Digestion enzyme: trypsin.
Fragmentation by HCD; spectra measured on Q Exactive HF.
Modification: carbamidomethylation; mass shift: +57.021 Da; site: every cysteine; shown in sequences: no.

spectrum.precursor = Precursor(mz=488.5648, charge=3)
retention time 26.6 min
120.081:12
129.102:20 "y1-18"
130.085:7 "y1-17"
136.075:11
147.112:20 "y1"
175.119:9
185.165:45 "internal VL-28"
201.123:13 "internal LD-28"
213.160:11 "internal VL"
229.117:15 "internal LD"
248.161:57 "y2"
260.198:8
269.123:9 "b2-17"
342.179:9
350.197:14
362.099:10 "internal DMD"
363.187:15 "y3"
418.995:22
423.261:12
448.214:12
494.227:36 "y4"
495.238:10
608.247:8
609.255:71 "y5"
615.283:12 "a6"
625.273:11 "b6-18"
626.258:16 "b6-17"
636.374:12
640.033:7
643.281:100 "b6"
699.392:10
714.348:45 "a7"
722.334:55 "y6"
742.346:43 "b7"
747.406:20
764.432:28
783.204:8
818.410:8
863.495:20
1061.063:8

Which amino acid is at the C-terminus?
Lysine (K).

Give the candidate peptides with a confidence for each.
- ERENGGVLDMDTK 99%